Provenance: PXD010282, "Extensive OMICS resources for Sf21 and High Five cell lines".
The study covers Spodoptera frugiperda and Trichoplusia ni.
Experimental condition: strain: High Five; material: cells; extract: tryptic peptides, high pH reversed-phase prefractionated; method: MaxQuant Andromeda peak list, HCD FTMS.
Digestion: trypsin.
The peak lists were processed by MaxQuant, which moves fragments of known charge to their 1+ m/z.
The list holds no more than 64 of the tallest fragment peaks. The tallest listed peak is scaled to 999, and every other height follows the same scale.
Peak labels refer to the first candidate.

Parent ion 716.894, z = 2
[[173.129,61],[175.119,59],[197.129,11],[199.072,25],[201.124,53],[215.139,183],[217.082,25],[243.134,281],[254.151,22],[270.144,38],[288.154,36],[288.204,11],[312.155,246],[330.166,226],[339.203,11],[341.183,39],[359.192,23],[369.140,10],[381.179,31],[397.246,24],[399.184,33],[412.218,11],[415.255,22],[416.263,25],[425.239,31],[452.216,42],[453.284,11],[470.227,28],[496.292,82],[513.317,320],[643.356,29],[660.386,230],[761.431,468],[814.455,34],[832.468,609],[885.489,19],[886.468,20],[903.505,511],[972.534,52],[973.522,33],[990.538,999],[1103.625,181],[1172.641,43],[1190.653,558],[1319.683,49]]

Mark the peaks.
* 175.119 = y1 +R
* 288.204 = y2 +L
* 416.263 = y4 +GA
* 513.317 = y5 +P
* 660.386 = y6 +F
* 761.431 = y7 +T
* 832.468 = y8 +A
* 903.505 = y9 +A
* 990.538 = y10 +S
* 1103.625 = y11 +L
* 1190.653 = y12 +S
* 243.134 = b2 +IE
* 330.166 = b3 +S
* 496.292 = y5-NH3
* 643.356 = y6-NH3
* 814.455 = y8-H2O
* 885.489 = y9-H2O
* 972.534 = y10-H2O
* 1172.641 = y12-H2O
* 312.155 = b3-H2O
* 425.239 = b4-H2O
* 215.139 = a2
* 173.129 = internal-SL-CO
* 199.072 = internal-ES-H2O
* 201.124 = internal-SL
* 217.082 = internal-ES
* 270.144 = internal-SLS-H2O
* 288.154 = internal-SLS
* 339.203 = internal-PGAL
* 359.192 = internal-SLSA

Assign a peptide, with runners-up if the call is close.
IESLSAATFPGALR
Chance of being right: 0.99
Not ruled out: none

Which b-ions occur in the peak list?
b2 and b3.

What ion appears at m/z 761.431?
m/z 761.431 = y7; the last 7 residues (TFPGALR), charge 1+.

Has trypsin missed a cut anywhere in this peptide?
Missed sites: 0.

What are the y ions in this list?
y1, y2, y4, y5, y6, y7, y8, y9, y10, y11 and y12.